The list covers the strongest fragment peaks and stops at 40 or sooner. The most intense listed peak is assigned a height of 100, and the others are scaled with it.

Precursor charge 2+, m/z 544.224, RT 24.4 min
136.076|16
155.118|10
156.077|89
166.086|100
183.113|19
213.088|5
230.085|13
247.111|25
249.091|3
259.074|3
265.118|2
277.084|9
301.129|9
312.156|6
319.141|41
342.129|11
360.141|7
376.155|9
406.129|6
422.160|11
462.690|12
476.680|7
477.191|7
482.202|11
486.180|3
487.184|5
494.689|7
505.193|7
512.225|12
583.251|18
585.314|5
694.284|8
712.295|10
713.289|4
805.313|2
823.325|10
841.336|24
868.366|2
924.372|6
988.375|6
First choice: VM(+15.99)EETYYH
Assignment confidence: 99%
Bond coverage: 7 of 7; From protein: Protein adenylyltransferase FICD (FICD, Q9BVA6); Residues: 218-225; Order not fixed by the main ion series: none
Fragment matches: 156.077 -> y1, 319.141 -> y2, 482.202 -> y3, 583.251 -> y4, 712.295 -> y5, 841.336 -> y6, 988.375 -> y7, 494.689 -> y7^2, 247.111 -> b2, 376.155 -> b3, 505.193 -> b4, 301.129 -> y2-18, 694.284 -> y5-18, 823.325 -> y6-18, 924.372 -> y7-64, 462.690 -> y7-64^2, 183.113 -> b2-64, 312.156 -> b3-64, 487.184 -> b4-18, 512.225 -> parent-64^2, 249.091 -> int. M(+15.99)E-28, 259.074 -> int. M(+15.99)E-18, 265.118 -> int. TY, 277.084 -> int. M(+15.99)E, 342.129 -> int. EET-18, 360.141 -> int. EET, 406.129 -> int. M(+15.99)EE, 136.076 -> Imm-Y

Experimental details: The sample was sourced from Homo sapiens. Recorded for this sample: method: LC-MS/MS Q Exactive. Precursors were fragmented using HCD.